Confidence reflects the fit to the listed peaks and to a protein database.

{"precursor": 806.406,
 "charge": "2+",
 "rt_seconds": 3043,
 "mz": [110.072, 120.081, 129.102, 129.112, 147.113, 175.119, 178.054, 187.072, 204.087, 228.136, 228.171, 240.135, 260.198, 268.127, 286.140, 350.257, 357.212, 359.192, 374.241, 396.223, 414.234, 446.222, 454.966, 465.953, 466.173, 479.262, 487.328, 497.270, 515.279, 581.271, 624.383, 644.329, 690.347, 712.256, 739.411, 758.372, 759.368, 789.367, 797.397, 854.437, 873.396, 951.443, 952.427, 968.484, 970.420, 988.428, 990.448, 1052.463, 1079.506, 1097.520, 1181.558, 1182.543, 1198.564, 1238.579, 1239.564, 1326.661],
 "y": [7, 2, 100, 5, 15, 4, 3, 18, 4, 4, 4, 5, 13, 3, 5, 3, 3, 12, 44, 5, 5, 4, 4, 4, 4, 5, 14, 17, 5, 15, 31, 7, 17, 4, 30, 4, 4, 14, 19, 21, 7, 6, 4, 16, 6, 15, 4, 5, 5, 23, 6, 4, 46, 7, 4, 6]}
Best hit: EGVKTENN(+0.98)DHINLK, firm, 99%
Molecular formula: C67H110N20O26
Intensity explained: 81%
Backbone bonds with an ion: 12 of 13
Source protein: Small ubiquitin-related modifier 2 (SUMO2, P61956)
Neutral mass: 1610.797 Da
Residues the ladder does not order: E1-G2
Marked peaks: 110.072 is immonium H | 129.102 is y1-H2O | 147.113 is y1 | 187.072 is b2 | 228.136 is int IN | 228.171 is int VK | 260.198 is y2 | 268.127 is b3-H2O | 286.140 is b3 | 357.212 is y3-NH3 | 359.192 is int KTE | 374.241 is y3 | 396.223 is b4-H2O | 414.234 is b4 | 487.328 is y4 | 497.270 is b5-H2O | 515.279 is b5 | 624.383 is y5 | 644.329 is b6 | 739.411 is y6 | 758.372 is b7 | 797.397 is precursor-H2O^2+ | 854.437 is y7 | 873.396 is b8 | 951.443 is y8-NH3 | 968.484 is y8 | 970.420 is b9-H2O | 988.428 is b9 | 1079.506 is y9-H2O | 1097.520 is y9 | 1181.558 is y10-NH3 | 1198.564 is y10 | 1238.579 is b11 | 1326.661 is y11

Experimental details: Species sampled: Homo sapiens. Sample details: strain: HEK293T; material: cells; method: Q Exactive, data-dependent MS/MS. Proteins were subjected to digestion with trypsin. Method used for fragmentation: HCD.